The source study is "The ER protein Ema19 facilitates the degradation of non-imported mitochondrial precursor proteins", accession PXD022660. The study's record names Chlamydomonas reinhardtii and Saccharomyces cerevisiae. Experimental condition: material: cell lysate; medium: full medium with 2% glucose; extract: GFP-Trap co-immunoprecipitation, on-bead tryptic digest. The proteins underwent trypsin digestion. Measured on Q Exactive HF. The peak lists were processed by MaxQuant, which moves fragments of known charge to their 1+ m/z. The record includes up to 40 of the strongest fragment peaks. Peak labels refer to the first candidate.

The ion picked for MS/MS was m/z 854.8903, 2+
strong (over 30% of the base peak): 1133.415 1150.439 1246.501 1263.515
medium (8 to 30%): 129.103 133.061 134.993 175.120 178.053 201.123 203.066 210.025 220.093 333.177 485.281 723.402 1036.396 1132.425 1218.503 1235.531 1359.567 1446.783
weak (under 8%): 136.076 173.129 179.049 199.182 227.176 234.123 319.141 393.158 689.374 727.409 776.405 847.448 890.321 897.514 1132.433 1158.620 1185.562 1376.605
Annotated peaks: {"133.061": "y1 +N", "220.093": "y2 +S", "333.177": "y3 +L", "1036.396": "b9", "1150.439": "b10 +N", "1263.515": "b11 +I", "1376.605": "b12 +I", "203.066": "y2-NH3", "890.321": "b8-NH3", "1132.425": "b10-H2O", "1133.415": "b10-NH3", "1246.501": "b11-NH3", "1235.531": "a11", "173.129": "int(LS-CO)", "199.182": "int(II-CO)", "201.123": "int(LS)", "227.176": "int(II)"}
Candidate sequences:
1) QGDHPNEEENIILSN: fairly confident
Modified residues: none
Explained intensity: 66%
Cleavages seen: 6 of 14
Protein: Ribose-phosphate pyrophosphokinase 1 (PRS1, P32895)
Protein positions: 229-243
Protein's organism: Saccharomyces cerevisiae
Termini: one end was not made by the enzyme
Order taken from the database: Q1-E9